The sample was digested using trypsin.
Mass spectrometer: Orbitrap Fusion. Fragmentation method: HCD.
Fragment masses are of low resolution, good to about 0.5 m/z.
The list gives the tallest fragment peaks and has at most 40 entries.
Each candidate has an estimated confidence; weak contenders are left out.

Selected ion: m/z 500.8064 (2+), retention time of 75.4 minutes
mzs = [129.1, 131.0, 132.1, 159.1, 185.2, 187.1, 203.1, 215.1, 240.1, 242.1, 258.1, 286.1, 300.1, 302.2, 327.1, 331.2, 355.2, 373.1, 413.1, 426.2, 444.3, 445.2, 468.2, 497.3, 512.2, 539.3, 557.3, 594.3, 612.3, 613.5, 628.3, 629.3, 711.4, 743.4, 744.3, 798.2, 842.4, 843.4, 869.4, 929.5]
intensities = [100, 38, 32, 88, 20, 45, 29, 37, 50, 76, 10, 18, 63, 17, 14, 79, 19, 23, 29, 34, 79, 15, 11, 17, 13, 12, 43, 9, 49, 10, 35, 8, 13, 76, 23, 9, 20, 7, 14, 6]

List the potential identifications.
ASVDAILKAL (99%)

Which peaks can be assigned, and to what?
mz,ion
131.0,a2
159.1,b2
185.2,y2-H2O
203.1,y2
240.1,b3-H2O
258.1,b3
331.2,y3
355.2,b4-H2O
373.1,b4
426.2,y4-H2O or b5-H2O
444.3,y4
445.2,y4 13C
539.3,b6-H2O
557.3,y5
628.3,y6
629.3,y6 13C
743.4,y7
744.3,y7 13C
798.2,b8
842.4,y8
843.4,y8 13C
869.4,b9
929.5,y9

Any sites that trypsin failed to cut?
Missed cleavage count: 1; located after K8.

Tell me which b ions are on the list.
b2, b3, b4, b8 and b9.

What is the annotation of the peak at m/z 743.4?
m/z 743.4 is assigned as y7, that is, the last 7 residues (DAILKAL), charge 1+.

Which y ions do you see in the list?
y2, y3, y4, y5, y6, y7, y8 and y9.